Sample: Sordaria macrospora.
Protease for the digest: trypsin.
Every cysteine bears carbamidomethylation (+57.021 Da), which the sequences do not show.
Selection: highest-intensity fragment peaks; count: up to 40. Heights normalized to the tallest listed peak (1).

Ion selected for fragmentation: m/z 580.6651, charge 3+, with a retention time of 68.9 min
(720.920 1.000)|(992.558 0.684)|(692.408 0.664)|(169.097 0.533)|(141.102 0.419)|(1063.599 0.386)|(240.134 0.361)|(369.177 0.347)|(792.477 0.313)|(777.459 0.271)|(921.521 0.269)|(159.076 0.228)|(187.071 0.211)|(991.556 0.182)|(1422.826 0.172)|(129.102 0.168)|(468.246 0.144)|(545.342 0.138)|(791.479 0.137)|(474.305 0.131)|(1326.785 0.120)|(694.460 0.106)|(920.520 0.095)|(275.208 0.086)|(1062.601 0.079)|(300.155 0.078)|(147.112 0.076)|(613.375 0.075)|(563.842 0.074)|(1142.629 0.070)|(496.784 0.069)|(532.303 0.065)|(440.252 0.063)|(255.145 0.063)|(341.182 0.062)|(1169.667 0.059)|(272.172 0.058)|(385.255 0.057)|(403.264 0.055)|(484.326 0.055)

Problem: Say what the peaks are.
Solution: 272.172 -> y(2)+, 385.255 -> y(3)+, 484.326 -> y(4)+, 694.460 -> y(6)+, 563.842 -> y(9)++, 613.375 -> y(10)++, 1326.785 -> y(11)+, 692.408 -> y(12)++, 720.920 -> y(13)++, 777.459 -> y(14)++, 187.071 -> b(2)+, 300.155 -> b(3)+, 255.145 -> y(2)-NH3+, 1422.826 -> y(13)-H2O+, 159.076 -> a(2)+

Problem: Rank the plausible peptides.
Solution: N[+0.9840]ALGGTVFREPIVIPR (0.95)

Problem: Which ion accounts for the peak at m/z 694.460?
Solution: m/z 694.460, ion y(6)+, the last 6 residues (PIVIPR), charge 1+.

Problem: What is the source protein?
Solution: Isocitrate dehydrogenase [NADP] (SMACR_06282, A0A8S8ZWI8), residues 153 to 168.

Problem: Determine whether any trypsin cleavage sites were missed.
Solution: 1 (after R9).

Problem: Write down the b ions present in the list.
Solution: b2 and b3.